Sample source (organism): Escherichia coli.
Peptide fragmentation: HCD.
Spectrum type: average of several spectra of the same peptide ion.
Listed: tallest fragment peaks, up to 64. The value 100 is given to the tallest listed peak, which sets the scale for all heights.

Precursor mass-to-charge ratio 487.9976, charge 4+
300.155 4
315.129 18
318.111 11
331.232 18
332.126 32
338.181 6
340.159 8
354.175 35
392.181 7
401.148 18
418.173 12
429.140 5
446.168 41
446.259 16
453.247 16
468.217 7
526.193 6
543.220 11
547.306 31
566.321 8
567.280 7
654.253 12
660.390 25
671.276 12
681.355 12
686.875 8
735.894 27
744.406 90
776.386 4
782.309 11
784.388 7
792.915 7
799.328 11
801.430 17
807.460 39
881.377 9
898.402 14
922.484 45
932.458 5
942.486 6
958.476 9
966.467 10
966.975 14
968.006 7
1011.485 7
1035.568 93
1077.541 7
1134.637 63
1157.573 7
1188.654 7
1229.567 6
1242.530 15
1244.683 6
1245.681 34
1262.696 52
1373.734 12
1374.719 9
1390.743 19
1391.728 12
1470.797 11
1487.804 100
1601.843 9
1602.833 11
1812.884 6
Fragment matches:
- 331.23: y3
- 446.26: y4
- 547.31: y5
- 660.39: y6
- 807.46: y7
- 922.48: y8
- 1035.57: y9
- 1134.64: y10
- 1262.70: y11
- 1390.74: y12
- 332.13: b3
- 446.17: b4
- 1244.68: y11-H2O
- 1373.73: y12-NH3
- 686.88: y12-H2O++
- 429.14: b4-NH3
- 418.17: a4
- 300.16: internal DLA
- 315.13: internal AEN
- 1374.72: y12-NH3 iso1
- 1391.73: y12 iso1
ID: MAENP(+15.99)QQVLDFLTDLAK (0.80); or M(+15.99)AENPQQVLDFLTDLAK (0.20)
Localization is not certain.
Protein match: Oligopeptidase A (prlC, P27298); Protein positions: 287-303; Taxon: Escherichia coli